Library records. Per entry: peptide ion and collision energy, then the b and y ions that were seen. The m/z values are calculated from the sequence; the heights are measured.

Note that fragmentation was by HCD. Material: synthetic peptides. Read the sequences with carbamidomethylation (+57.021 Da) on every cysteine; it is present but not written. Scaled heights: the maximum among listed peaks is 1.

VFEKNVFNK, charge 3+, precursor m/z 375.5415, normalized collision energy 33
147.113  1.00 y1; 247.144  0.09 b2; 261.156  0.46 y2; 408.224  0.48 y3; 504.282  0.04 b4; 507.293  0.13 y4; 513.274  0.09 y8++; 618.325  0.15 b5; 621.336  0.33 y5; 749.430  0.17 y6
878.473  0.07 y7

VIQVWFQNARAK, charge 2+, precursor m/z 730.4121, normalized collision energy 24
341.218  1.00 b3; 440.287  0.50 b4; 624.336  1.00 y10++; 687.390  0.25 y6; 834.458  0.75 y7; 1020.537  1.00 y8; 1119.606  0.50 y9

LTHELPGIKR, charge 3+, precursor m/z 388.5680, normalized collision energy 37
175.119  0.65 y1; 208.653  0.03 y3++; 215.139  0.23 b2; 237.163  0.01 y4++; 285.690  0.47 y5++; 303.214  0.43 y2; 342.232  0.02 y6++; 352.198  0.16 b3; 406.753  0.01 y7++; 416.298  0.19 y3
473.319  0.87 y4; 475.283  0.08 y8++; 481.241  0.25 b4; 570.372  1.00 y5; 594.325  0.04 b5; 683.456  0.33 y6; 812.499  0.35 y7

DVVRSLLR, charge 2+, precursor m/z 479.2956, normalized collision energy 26
175.119  0.27 y1; 215.103  0.25 b2; 314.171  0.07 b3; 322.714  0.06 y5++; 372.248  0.21 y6++; 421.782  1.00 y7++; 644.420  0.14 y5; 743.489  0.11 y6; 783.472  0.29 b7

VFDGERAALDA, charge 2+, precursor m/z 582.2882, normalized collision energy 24
205.082  0.50 y2; 247.144  0.41 b2; 318.166  0.12 y3; 362.171  0.14 b3; 423.709  0.08 b8++; 480.251  0.11 b9++; 532.754  0.14 y10++; 537.764  0.41 b10++; 616.341  0.03 y6; 704.336  0.05 b6
775.373  0.05 b7; 802.405  0.17 y8; 846.410  0.20 b8; 917.432  1.00 y9; 959.495  0.42 b9; 1064.501  0.17 y10; 1074.521  0.05 b10

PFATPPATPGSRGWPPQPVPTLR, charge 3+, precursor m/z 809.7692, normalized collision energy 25
245.128  0.11 b2; 316.166  0.16 b3; 417.213  0.30 b4; 502.798  0.04 y9++; 514.266  0.03 b5; 712.359  0.02 b14++; 783.404  0.02 b8; 822.952  0.06 y15++; 873.476  0.02 y16++; 957.521  0.12 y18++
1004.589  0.02 y9; 1006.047  1.00 y19++; 1056.571  0.15 y20++; 1092.090  0.24 y21++; 1165.624  0.04 y22++

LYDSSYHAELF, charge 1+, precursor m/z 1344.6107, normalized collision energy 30
277.155  0.06 b2; 392.182  0.05 b3; 566.246  0.09 b5; 616.309  0.47 y5; 729.309  0.09 b6; 779.372  0.11 y6; 866.368  0.73 b7; 937.405  0.69 b8; 953.436  0.06 y8; 1066.448  1.00 b9
1179.532  0.42 b10

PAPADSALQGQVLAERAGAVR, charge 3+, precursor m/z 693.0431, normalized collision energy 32
169.097  0.48 b2; 175.119  0.17 y1; 266.150  0.03 b3; 315.196  0.02 y6++; 337.187  0.02 b4; 415.236  0.04 y8++; 452.214  0.04 b5; 473.283  0.04 y5; 521.312  0.02 y10++; 585.341  0.04 y11++
613.852  0.42 y12++; 629.384  0.03 y6; 677.881  0.53 y13++; 734.423  0.57 y14++; 769.942  0.36 y15++; 813.458  0.75 y16++; 838.442  0.02 b17++; 851.426  0.02 b9; 870.971  0.84 y17++; 906.490  0.63 y18++
955.016  1.00 y19++; 990.535  0.17 y20++

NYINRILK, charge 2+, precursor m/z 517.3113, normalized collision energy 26
147.113  0.31 y1; 260.197  0.18 y2; 278.114  0.36 b2; 331.174  0.06 b5++; 373.281  0.02 y3; 378.758  0.08 y6++; 387.716  0.05 b6++; 391.198  0.13 b3; 444.259  0.03 b7++; 460.290  0.31 y7++
529.382  0.06 y4; 643.425  0.45 y5; 661.342  0.13 b5; 756.509  1.00 y6; 774.426  0.32 b6; 887.510  0.42 b7; 919.572  0.05 y7